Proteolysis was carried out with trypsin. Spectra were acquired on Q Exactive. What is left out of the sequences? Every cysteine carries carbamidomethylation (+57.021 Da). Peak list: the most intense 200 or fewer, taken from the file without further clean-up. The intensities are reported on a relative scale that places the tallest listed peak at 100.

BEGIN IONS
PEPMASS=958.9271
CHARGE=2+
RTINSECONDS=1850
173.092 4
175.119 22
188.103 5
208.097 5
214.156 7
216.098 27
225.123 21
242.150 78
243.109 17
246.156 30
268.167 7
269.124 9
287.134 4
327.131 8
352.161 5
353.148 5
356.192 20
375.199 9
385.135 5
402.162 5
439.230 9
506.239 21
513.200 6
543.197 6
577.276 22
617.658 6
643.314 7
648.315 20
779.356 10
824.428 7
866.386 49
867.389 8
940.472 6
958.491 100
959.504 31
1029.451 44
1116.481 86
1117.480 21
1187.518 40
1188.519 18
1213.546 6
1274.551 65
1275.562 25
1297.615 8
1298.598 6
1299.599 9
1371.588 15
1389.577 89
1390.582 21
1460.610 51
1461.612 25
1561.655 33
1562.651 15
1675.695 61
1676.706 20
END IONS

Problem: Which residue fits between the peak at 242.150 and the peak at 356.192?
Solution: The interval measures 114.042 and matches asparagine (N), residue mass 114.043.

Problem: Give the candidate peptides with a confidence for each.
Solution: LQNTADSASYSMAAMEAR
Reliability: high, 99%

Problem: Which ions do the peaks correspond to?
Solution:
175.12	y1
246.16	y2
375.20	y3
506.24	y4
577.28	y5
648.32	y6
779.36	y7
866.39	y8
1029.45	y9
1116.48	y10
1187.52	y11
1274.55	y12
1389.58	y13
1460.61	y14
1561.66	y15
1675.70	y16
242.15	b2
356.19	b3
225.12	b2-NH3
439.23	b4-H2O
214.16	a2
173.09	int. TA
188.10	int. NT-CO
216.10	int. NT
243.11	int. QN
269.12	int. NTA-H2O
287.13	int. NTA
402.16	int. NTAD
867.39	y8 isotope
1117.48	y10 isotope
1188.52	y11 isotope
1275.56	y12 isotope
1390.58	y13 isotope
1461.61	y14 isotope
1562.65	y15 isotope
1676.71	y16 isotope

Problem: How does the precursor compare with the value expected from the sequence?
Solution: Referenced to the computed m/z of 958.9275, the error is -0.4 ppm.

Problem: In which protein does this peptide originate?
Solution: Putative Flp pilus-assembly TadG-like N-terminal domain-containing protein (MXAN_4659, Q1D3E8), residues 48 to 65.

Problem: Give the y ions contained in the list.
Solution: y1, y2, y3, y4, y5, y6, y7, y8, y9, y10, y11, y12, y13, y14, y15 and y16.

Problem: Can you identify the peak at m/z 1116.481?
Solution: Identity of m/z 1116.481: y10 - the last 10 residues (SYSMAAMEAR), charge 1+.